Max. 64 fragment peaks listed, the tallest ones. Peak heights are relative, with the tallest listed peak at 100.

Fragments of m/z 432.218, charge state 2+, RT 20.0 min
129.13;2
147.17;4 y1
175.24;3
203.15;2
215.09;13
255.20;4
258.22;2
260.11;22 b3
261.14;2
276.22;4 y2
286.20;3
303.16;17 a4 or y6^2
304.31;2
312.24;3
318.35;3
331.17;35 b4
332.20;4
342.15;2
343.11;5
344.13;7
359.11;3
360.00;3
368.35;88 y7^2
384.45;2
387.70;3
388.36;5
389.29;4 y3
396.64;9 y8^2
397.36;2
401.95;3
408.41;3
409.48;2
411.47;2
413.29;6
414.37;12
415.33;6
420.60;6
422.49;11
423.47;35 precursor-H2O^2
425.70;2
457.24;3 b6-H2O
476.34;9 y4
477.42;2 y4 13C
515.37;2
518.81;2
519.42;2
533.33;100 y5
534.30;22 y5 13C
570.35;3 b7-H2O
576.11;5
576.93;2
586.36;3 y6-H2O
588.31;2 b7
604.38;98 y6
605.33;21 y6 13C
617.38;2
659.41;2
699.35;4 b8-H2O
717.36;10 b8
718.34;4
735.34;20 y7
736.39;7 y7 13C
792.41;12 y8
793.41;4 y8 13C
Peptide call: AGMAGSIEK, 0.99
Modifications: none; Chemical formula: C35H62N10O13S; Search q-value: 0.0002; From protein: Cysteine synthase (cysK, Q186F0); Species: Clostridioides difficile; Measured neutral mass: 862.421 Da; Order not shown by the fragments: none

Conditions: The biological material was derived from Clostridioides difficile 630. Sample conditions: strain: 630Δerm; material: cells; extract: cytosolic protein fraction; medium: brain heart infusion (BHI) complex medium; time: late exponential phase; internal standard: 15N-labelled cells grown on 15N-CDCM. Digestion of the proteins employed trypsin. Note that the data were acquired on LTQ Orbitrap Velos with CID fragmentation. Fragment tolerance: 0.5 m/z.